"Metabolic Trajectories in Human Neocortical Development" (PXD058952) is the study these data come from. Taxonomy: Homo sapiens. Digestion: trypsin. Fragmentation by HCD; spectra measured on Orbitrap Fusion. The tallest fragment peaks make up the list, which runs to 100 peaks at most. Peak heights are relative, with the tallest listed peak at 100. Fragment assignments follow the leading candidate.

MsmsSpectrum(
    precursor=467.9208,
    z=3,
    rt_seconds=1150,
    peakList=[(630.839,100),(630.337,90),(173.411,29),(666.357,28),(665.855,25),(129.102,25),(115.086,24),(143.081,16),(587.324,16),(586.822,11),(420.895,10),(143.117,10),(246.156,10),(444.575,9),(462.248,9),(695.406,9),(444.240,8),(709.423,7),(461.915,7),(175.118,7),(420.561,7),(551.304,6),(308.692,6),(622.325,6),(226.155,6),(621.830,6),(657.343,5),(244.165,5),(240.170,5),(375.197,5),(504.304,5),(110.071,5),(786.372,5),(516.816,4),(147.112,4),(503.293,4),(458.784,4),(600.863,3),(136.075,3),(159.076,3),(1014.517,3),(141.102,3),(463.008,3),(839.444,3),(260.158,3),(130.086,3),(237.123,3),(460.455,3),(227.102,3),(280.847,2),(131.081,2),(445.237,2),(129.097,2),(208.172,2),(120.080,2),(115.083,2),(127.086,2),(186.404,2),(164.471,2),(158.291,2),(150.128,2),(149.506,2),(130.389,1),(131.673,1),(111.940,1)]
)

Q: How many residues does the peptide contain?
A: Residues: 13.

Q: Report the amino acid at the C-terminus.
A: Arginine, i.e. R.

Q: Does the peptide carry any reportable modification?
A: No, nothing to report.

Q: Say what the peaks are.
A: a2 at 115.086, b2 at 143.081, y1 at 175.118, y2 at 246.156, y5²⁺ at 308.692, y3 at 375.197, y11³⁺ at 420.561, y11³⁺ 13C at 420.895, y12³⁺ at 444.240, y12³⁺ 13C at 444.575, precursor-H2O³⁺ at 461.915, precursor-H2O³⁺ 13C at 462.248, y4 at 503.293, y9²⁺ at 551.304, y10²⁺ at 586.822, y10²⁺ 13C at 587.324, y11-NH3²⁺ at 621.830, y11²⁺ at 630.337, y11²⁺ 13C at 630.839, y12²⁺ at 665.855, y12²⁺ 13C at 666.357, b8 at 786.372

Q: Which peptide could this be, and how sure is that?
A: AASAAREELKEAR
P(correct): 0.99